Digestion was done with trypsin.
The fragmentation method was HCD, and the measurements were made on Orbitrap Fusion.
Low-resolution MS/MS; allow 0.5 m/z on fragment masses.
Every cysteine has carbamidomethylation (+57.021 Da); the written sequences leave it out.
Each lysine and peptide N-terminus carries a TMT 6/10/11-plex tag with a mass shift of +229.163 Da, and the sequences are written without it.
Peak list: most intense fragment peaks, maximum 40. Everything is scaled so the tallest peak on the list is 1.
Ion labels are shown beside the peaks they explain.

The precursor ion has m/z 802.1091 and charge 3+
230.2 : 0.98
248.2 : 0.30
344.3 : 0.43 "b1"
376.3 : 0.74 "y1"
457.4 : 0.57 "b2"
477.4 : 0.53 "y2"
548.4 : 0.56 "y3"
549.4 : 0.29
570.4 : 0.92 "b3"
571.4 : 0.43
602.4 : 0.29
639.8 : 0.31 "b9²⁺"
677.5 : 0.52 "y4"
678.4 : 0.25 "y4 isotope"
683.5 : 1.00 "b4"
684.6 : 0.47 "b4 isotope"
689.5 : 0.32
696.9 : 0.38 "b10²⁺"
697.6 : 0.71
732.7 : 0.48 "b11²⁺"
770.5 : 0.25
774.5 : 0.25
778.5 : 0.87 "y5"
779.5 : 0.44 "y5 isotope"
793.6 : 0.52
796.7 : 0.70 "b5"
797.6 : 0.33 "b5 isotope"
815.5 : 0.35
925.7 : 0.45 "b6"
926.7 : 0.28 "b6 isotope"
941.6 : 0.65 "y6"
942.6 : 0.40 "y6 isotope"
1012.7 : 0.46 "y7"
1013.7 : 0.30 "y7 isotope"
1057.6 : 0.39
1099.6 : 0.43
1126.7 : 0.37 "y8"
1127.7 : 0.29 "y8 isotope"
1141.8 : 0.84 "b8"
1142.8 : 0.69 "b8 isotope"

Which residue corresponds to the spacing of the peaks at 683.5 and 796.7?
That is a gap of 113.2, so it matches leucine or isoleucine (L/I) (residue mass 113.1).

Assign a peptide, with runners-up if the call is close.
1. NLIIIETDHNAYTEATK [0.99]

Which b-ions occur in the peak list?
b1, b2, b3, b4, b5, b6, b8, b9, b10 and b11.

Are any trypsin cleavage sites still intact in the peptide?
Zero missed sites.

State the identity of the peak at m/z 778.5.
m/z 778.5 = y5; the last 5 residues (TEATK), charge 1+.